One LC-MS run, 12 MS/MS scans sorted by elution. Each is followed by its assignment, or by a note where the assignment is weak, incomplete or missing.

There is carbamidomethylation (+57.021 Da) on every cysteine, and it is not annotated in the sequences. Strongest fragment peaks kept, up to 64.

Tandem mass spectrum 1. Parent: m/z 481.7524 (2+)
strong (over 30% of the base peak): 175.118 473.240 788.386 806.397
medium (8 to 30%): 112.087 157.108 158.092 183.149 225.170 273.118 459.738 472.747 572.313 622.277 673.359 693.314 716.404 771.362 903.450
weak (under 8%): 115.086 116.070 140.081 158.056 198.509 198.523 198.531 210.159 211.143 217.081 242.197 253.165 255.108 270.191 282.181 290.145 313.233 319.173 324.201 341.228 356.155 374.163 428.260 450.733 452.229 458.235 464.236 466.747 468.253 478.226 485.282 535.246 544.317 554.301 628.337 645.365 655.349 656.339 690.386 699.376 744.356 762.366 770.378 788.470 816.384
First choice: RLASGSTDR - 0.99
Molecular formula: C37H67N15O15 | Order not shown by the fragments: none
Peak annotations: 112.087 -> imm. R-17, 157.108 -> y1-18, 158.092 -> y1-17, 175.118 -> y1, 217.081 -> TD internal, 242.197 -> a2, 253.165 -> b2-17, 270.191 -> b2, 273.118 -> y2-17, 290.145 -> y2, 313.233 -> a3, 324.201 -> b3-17, 341.228 -> b3, 374.163 -> y3-17, 428.260 -> b4, 468.253 -> b5-17, 472.747 -> p-18(2+), 473.240 -> p-17(2+), 478.226 -> y4, 485.282 -> b5, 535.246 -> y5, 544.317 -> a6, 554.301 -> b6-18, 572.313 -> b6, 622.277 -> y6, 645.365 -> a7, 655.349 -> b7-18, 656.339 -> b7-17, 673.359 -> b7, 693.314 -> y7, 770.378 -> b8-18, 771.362 -> b8-17, 788.386 -> b8, 806.397 -> y8

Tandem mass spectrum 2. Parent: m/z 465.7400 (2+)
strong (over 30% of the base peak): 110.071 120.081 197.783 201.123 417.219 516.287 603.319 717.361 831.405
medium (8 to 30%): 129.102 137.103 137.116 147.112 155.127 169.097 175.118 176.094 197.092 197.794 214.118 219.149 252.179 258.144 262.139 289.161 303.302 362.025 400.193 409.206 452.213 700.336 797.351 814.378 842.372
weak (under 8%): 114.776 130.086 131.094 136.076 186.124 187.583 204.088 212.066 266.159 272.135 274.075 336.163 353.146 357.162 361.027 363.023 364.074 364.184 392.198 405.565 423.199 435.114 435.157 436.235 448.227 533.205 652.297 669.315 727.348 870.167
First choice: VNNSVQNR - 0.99
Molecular formula: C36H63N15O14 | Order not shown by the fragments: none
Peak annotations: 175.118 -> y1, 186.124 -> a2, 197.092 -> b2-17, 214.118 -> b2, 272.135 -> y2-17, 289.161 -> y2, 400.193 -> y3-17, 417.219 -> y3, 516.287 -> y4, 603.319 -> y5, 700.336 -> y6-17, 717.361 -> y6, 814.378 -> y7-17, 831.405 -> y7

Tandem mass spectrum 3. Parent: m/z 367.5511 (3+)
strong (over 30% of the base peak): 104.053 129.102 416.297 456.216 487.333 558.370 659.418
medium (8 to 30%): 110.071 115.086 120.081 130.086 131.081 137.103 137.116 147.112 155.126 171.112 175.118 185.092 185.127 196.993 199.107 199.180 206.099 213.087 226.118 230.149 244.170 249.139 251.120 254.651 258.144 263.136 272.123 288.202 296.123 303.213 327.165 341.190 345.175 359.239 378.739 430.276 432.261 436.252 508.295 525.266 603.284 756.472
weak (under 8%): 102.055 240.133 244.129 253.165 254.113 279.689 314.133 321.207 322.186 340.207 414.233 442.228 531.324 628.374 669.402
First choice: TKDPTAALRK - 0.99
Molecular formula: C47H85N15O15 | Order not shown by the fragments: T1-K2
Peak annotations: 129.102 -> y1-18, 130.086 -> y1-17, 147.112 -> y1, 226.118 -> TAA-18 internal, 230.149 -> b2, 244.129 -> TAA internal, 244.170 -> y4(2+), 263.136 -> b5-18(2+), 279.689 -> y5(2+), 296.123 -> DPT-18 internal, 303.213 -> y2, 314.133 -> DPT internal, 321.207 -> y6-18(2+), 327.165 -> b3-18, 345.175 -> b3, 378.739 -> y7(2+), 414.233 -> a4, 416.297 -> y3, 436.252 -> y8(2+), 442.228 -> b4, 487.333 -> y4, 525.266 -> b5-18, 558.370 -> y5, 659.418 -> y6, 756.472 -> y7

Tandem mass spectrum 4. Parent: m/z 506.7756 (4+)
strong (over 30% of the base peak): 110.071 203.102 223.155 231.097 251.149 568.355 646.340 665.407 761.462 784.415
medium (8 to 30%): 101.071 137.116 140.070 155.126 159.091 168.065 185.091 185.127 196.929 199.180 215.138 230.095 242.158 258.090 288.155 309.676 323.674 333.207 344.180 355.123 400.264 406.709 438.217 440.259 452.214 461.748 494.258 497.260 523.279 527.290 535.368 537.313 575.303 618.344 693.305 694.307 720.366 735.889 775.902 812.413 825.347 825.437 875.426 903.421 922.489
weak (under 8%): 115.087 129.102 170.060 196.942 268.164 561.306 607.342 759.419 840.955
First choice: TELLPSRPHAPCPPAPRK - 0.99
Molecular formula: C89H146N28O24S | Order not shown by the fragments: T1-E2, S6-A10, P14-A15, P16-K18
Peak annotations: 110.071 -> imm. H, 129.102 -> y1-18, 185.091 -> PS internal, 203.102 -> a2, 230.095 -> PC-28 internal, 231.097 -> b2, 258.090 -> PC internal, 333.207 -> y6(2+), 344.180 -> b3, 400.264 -> y3, 461.748 -> y8(2+), 523.279 -> y14(3+), 568.355 -> y5, 575.303 -> PSRPH internal, 646.340 -> PSRPHA internal, 665.407 -> y6, 735.889 -> y13(2+), 775.902 -> y14-17(2+), 784.415 -> y14(2+), 825.437 -> y7, 840.955 -> y15(2+), 922.489 -> y8

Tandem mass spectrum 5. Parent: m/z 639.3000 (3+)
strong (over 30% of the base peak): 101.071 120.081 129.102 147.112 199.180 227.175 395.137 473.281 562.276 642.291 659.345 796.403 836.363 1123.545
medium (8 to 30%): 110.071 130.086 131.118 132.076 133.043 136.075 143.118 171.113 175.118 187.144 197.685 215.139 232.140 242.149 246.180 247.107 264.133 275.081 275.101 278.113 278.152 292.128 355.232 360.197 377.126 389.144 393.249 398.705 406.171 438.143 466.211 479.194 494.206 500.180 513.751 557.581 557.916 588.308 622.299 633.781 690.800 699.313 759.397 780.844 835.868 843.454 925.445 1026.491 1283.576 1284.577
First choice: LLQ(+0.98)YNCPTEHADLQGR - 0.50; else LLQYNCPTEHADLQGR selected as M+1 - 0.45
Peak annotations (best match): 101.071 -> imm. Q, 110.071 -> imm. H, 133.043 -> imm. C(cam), 136.075 -> imm. Y, 175.118 -> y1, 199.180 -> a2, 227.175 -> b2, 232.140 -> y2, 242.149 -> LQ internal, 275.081 -> NC internal, 278.113 -> YN internal, 360.197 -> y3, 398.705 -> y7(2+), 438.143 -> YNC internal, 473.281 -> y4, 513.751 -> y9(2+), 562.276 -> y10(2+), 588.308 -> y5, 633.781 -> y11-17(2+), 642.291 -> y11(2+), 659.345 -> y6, 690.800 -> y12-17(2+), 699.313 -> y12(2+), 780.844 -> y13(2+), 796.403 -> y7, 836.363 -> y14-18(2+), 925.445 -> y8, 1026.491 -> y9, 1123.545 -> y10, 1283.576 -> y11, 1284.577 -> y11+i

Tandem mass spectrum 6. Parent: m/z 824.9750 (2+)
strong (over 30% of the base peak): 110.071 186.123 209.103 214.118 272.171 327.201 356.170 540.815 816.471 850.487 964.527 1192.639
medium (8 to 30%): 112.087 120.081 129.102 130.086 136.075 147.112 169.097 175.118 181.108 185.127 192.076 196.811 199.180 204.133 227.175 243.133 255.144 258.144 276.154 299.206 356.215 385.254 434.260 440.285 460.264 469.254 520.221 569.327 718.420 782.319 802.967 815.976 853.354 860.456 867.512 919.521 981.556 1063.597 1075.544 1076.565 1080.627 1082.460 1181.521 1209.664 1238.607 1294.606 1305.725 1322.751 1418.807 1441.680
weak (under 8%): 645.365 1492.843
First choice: NVLIEVNPQTRIPR - 0.99
Molecular formula: C72H125N23O21 | Order not shown by the fragments: N1-V2, P8-R11
Peak annotations: 112.087 -> imm. R-17, 175.118 -> y1, 186.123 -> a2, 199.180 -> LI-28 internal, 214.118 -> b2, 227.175 -> LI internal, 243.133 -> IE internal, 255.144 -> y2-17, 272.171 -> y2, 299.206 -> a3, 327.201 -> b3, 356.215 -> LIE internal, 385.254 -> y3, 434.260 -> y7(2+), 440.285 -> b4, 540.815 -> y9(2+), 569.327 -> b5, 718.420 -> y12(2+), 815.976 -> p-18(2+), 850.487 -> y7-17, 867.512 -> y7, 964.527 -> y8-17, 981.556 -> y8, 1063.597 -> y9-17, 1080.627 -> y9, 1192.639 -> y10-17, 1209.664 -> y10, 1305.725 -> y11-17, 1322.751 -> y11, 1418.807 -> y12-17

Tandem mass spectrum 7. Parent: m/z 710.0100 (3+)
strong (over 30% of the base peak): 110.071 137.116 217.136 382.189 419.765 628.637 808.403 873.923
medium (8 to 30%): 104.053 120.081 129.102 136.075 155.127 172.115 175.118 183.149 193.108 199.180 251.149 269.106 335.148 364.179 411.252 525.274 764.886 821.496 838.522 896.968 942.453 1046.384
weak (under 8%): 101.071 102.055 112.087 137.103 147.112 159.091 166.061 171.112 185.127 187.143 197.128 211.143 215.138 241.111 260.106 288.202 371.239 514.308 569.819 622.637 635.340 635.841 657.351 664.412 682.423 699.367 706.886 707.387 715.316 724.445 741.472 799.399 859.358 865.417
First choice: MIHMSMQMGNEPPISLRR - 0.99
Molecular formula: C88H150N28O25S4 | Order not shown by the fragments: M1-I2, G9-E11, P13-R17
Peak annotations: 101.071 -> imm. Q, 102.055 -> imm. E, 104.053 -> imm. M, 110.071 -> imm. H, 112.087 -> imm. R-17, 175.118 -> y1, 183.149 -> PI-28 internal, 211.143 -> PI internal, 217.136 -> a2, 241.111 -> HM-28 internal, 251.149 -> IH internal, 260.106 -> MQ internal, 269.106 -> HM internal, 364.179 -> b3-18, 371.239 -> y6(2+), 382.189 -> b3, 411.252 -> y7-17(2+), 419.765 -> y7(2+), 514.308 -> y4-17, 569.819 -> y10(2+), 628.637 -> y16(3+), 635.340 -> y11(2+), 635.841 -> y11(2+)+i, 664.412 -> PPISLR internal, 699.367 -> y12(2+), 724.445 -> y6-17, 741.472 -> y6, 764.886 -> y13(2+), 799.399 -> y14-18(2+), 808.403 -> y14(2+), 821.496 -> y7-17, 838.522 -> y7, 859.358 -> b7, 865.417 -> y15-17(2+), 873.923 -> y15(2+), 942.453 -> y16(2+)

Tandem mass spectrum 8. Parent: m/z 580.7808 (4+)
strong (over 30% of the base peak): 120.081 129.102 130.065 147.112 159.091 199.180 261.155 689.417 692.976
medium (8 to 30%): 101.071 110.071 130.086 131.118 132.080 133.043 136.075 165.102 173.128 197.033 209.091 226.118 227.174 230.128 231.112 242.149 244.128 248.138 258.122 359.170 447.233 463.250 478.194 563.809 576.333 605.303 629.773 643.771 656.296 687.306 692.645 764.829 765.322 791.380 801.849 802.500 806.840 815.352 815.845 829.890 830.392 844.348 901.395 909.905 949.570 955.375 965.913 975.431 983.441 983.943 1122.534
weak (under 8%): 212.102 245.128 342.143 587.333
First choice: LLQFCENHRPAYWGTWNK - 0.99
Molecular formula: C107H150N30O27S | Order not shown by the fragments: N7-R9, P10-W13, G14-T15
Peak annotations: 101.071 -> imm. Q, 110.071 -> imm. H, 120.081 -> imm. F, 129.102 -> y1-18, 130.086 -> y1-17, 133.043 -> imm. C(cam), 136.075 -> imm. Y, 147.112 -> y1, 159.091 -> imm. W, 199.180 -> a2, 227.174 -> b2, 242.149 -> LQ internal, 244.128 -> y2-17, 261.155 -> y2, 447.233 -> y3, 605.303 -> y5, 791.380 -> b6, 829.890 -> y13(2+), 830.392 -> y13(2+)+i, 901.395 -> y14-17(2+), 909.905 -> y14(2+), 983.441 -> y15(2+), 983.943 -> y15(2+)+i, 1122.534 -> y9

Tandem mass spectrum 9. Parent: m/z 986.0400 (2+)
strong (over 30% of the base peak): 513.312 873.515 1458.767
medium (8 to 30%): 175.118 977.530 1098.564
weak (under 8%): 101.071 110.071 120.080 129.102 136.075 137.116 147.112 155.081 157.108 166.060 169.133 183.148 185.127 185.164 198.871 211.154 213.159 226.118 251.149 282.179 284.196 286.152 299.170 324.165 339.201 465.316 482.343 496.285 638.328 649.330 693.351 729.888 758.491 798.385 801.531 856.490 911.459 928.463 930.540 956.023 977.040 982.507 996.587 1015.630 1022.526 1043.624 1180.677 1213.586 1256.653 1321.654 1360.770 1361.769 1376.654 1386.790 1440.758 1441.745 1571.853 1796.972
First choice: RVLLIYDGIHYDPLQR - 0.99
Molecular formula: C91H143N25O24 | Order not shown by the fragments: R1-L4, Y11-D12, P13-Q15
Peak annotations: 101.071 -> imm. Q, 110.071 -> imm. H, 136.075 -> imm. Y, 157.108 -> y1-18, 175.118 -> y1, 185.164 -> VL-28 internal, 213.159 -> VL internal, 251.149 -> IH internal, 286.152 -> y2-17, 339.201 -> PLQ internal, 465.316 -> b4-17, 482.343 -> b4, 496.285 -> y4-17, 513.312 -> y4, 729.888 -> b12(2+), 758.491 -> b6, 856.490 -> b7-17, 873.515 -> b7, 928.463 -> y7, 930.540 -> b8, 977.040 -> p-18(2+), 977.530 -> p-17(2+), 1015.630 -> a9, 1043.624 -> b9, 1098.564 -> y9, 1180.677 -> b10, 1213.586 -> y10, 1376.654 -> y11, 1440.758 -> b12-18, 1441.745 -> b12-17, 1458.767 -> b12, 1796.972 -> b15

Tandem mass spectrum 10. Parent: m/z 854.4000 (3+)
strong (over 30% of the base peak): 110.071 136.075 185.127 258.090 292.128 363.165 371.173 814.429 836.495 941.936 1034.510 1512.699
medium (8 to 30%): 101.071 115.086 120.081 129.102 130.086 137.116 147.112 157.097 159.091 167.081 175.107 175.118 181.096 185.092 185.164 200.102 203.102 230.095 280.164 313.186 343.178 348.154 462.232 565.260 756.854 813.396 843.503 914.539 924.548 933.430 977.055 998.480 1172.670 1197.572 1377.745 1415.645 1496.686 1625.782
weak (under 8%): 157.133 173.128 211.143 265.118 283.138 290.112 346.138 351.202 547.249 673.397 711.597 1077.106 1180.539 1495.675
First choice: TTYQALPCLPSMYGYPNRNWK selected as M+1 - 0.85; else none of these - 0.15
Molecular formula: C116H170N30O32S2 | Order not shown by the fragments: Y3-A5, P7-C8, S11-M12, G14-Y15, P16-W20
Peak annotations: 101.071 -> imm. Q, 129.102 -> y1-18, 130.086 -> y1-17, 136.075 -> imm. Y, 147.112 -> y1, 157.133 -> AL-28 internal, 159.091 -> imm. W, 175.107 -> a2, 185.092 -> b2-18, 185.127 -> AL internal, 200.102 -> QA internal, 203.102 -> b2, 211.143 -> LP internal, 230.095 -> PC-28 internal, 258.090 -> PC internal, 265.118 -> TY internal, 292.128 -> YQ internal, 313.186 -> QAL internal, 348.154 -> b3-18, 363.165 -> YQA internal, 371.173 -> LPC internal, 547.249 -> b5-18, 565.260 -> b5, 756.854 -> y12(2+), 813.396 -> y13(2+), 814.429 -> y6, 933.430 -> y15-17(2+), 941.936 -> y15(2+), 998.480 -> y16(2+), 1034.510 -> y8, 1180.539 -> y9-17, 1197.572 -> y9, 1415.645 -> y11, 1495.675 -> y12-17, 1496.686 -> y12-17+i, 1512.699 -> y12, 1625.782 -> y13

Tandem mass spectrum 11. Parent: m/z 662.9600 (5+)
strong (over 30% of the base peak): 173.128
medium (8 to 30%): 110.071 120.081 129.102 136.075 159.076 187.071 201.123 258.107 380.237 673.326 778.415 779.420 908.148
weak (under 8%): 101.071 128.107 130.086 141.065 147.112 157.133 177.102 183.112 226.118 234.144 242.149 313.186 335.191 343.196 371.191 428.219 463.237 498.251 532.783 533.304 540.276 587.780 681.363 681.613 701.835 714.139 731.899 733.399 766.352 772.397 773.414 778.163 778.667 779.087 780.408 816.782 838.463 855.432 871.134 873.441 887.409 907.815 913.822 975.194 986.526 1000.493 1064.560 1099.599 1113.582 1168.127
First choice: SIGEAIQYLHSINIAHRDVKPENLLYTSK selected as M+1 - 0.90
Molecular formula: C148H237N41O45 | Order not shown by the fragments: S1-I2, G3-E4, A5-I6, S11-K20, P21-E22, N23-L25
Peak annotations: 101.071 -> imm. Q, 110.071 -> imm. H, 129.102 -> y1-18, 130.086 -> y1-17, 136.075 -> imm. Y, 147.112 -> y1, 159.076 -> GE-28 internal, 173.128 -> a2, 183.112 -> b2-18, 187.071 -> GE internal, 201.123 -> b2, 234.144 -> y2, 242.149 -> IQ internal, 258.107 -> GEA internal, 313.186 -> AIQ internal, 335.191 -> y3, 343.196 -> DVK internal, 371.191 -> IGEA internal, 498.251 -> y4, 532.783 -> y9(2+), 733.399 -> y19(3+), 773.414 -> y13-17(2+), 779.087 -> y20(3+), 779.420 -> y20(3+)+i, 816.782 -> y21(3+), 838.463 -> y7, 871.134 -> y22(3+), 913.822 -> y23(3+), 975.194 -> y25(3+), 1064.560 -> y9, 1099.599 -> y19(2+), 1168.127 -> y20(2+)

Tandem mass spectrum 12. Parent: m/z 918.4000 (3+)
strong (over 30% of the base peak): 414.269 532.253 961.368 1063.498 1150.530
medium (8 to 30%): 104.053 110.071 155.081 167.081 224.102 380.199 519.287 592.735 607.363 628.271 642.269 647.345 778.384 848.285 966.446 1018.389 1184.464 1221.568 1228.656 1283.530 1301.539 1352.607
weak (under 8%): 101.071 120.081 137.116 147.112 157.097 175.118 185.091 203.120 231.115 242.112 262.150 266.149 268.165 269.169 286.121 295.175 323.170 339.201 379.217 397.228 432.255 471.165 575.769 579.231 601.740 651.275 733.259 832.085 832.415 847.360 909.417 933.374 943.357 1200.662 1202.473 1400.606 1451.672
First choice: SMDHFDDIGPSVVMASPGMMQSGLSR selected as M+1 - 0.90
Molecular formula: C114H182N32O39S4 | Order not shown by the fragments: S1-H4, F5-D6, P10-S11, G23-L24
Peak annotations: 101.071 -> imm. Q, 104.053 -> imm. M, 110.071 -> imm. H, 120.081 -> imm. F, 155.081 -> GP internal, 157.097 -> PS-28 internal, 167.081 -> PS-18 internal, 175.118 -> y1, 185.091 -> PS internal, 203.120 -> VM-28 internal, 224.102 -> GPS-18 internal, 231.115 -> VM internal, 242.112 -> GPS internal, 262.150 -> y2, 268.165 -> IGP internal, 286.121 -> PGM internal, 432.255 -> y4, 471.165 -> b4, 519.287 -> y5, 532.253 -> y10(2+), 575.769 -> y11(2+), 592.735 -> b11-18(2+), 601.740 -> b11(2+), 642.269 -> b12-18(2+), 647.345 -> y6, 651.275 -> b12(2+), 733.259 -> b6, 778.384 -> y7, 848.285 -> b7, 909.417 -> y8, 933.374 -> a8, 943.357 -> b8-18, 961.368 -> b8, 966.446 -> y9, 1018.389 -> b9, 1063.498 -> y10, 1150.530 -> y11, 1184.464 -> b11-18, 1202.473 -> b11, 1221.568 -> y12, 1283.530 -> b12-18, 1301.539 -> b12, 1352.607 -> y13, 1400.606 -> b13, 1451.672 -> y14

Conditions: organism=Homo sapiens. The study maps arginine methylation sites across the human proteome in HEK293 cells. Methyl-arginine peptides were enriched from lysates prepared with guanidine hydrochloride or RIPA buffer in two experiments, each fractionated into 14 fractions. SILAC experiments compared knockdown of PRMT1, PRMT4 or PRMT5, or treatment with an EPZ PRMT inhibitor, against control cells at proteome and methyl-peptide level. Recorded for this sample: strain: HEK293; material: cells; extract: total proteome; method: SILAC labelling; fraction: 12. Peptides were generated by digestion with trypsin. Which fragmentation method? HCD.